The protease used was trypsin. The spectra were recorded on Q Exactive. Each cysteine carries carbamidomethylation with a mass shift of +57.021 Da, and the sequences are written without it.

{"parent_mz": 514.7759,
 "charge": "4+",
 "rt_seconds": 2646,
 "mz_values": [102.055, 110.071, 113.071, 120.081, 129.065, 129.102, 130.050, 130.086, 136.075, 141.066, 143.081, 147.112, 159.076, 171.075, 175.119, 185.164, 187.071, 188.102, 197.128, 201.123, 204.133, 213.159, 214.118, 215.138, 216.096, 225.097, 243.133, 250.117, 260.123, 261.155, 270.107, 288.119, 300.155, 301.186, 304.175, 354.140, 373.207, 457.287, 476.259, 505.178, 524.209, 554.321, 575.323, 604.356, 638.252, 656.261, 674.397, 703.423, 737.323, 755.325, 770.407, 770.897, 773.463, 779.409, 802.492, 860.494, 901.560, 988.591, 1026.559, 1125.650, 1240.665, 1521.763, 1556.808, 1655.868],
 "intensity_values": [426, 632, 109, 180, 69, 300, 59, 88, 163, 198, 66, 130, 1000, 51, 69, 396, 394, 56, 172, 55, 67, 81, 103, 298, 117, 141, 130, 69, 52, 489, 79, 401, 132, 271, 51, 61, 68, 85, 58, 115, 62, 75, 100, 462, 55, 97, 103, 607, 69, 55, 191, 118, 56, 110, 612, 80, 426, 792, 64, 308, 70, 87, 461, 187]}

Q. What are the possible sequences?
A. {"TGELVNTTDHSVVVFRPGK": "confident"}

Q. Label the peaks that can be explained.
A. 102.055 imm. E, 110.071 imm. H, 120.081 imm. F, 129.102 y1-H2O, 130.086 y1-NH3, 141.066 b2-H2O, 147.112 y1, 159.076 b2, 185.164 int. LV-CO, 187.071 int. GE, 188.102 int. NT-CO, 204.133 y2, 213.159 int. LV, 214.118 int. VN, 215.138 int. EL-CO, 216.096 int. NT, 225.097 int. HS, 243.133 int. EL, 260.123 a3, 270.107 b3-H2O, 288.119 b3, 300.155 int. GEL, 301.186 y3, 304.175 int. FR, 354.140 int. TDH, 457.287 y4, 554.321 y10-H2O++, 604.356 y5, 703.423 y6, 802.492 y7, 901.560 y8, 988.591 y9, 1125.650 y10, 1556.808 y14, 1655.868 y15

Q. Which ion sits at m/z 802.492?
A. What appears at m/z 802.492 is y7, namely the last 7 residues (VVFRPGK), charge 1+.

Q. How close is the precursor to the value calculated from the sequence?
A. Since the calculated m/z is 514.7760, the error works out to -0.2 ppm.

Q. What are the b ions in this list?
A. b2 and b3.

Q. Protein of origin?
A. Integration host factor subunit beta (HMPREF9195_02101, A0AA87NR92, Treponema medium), residues 75 to 93.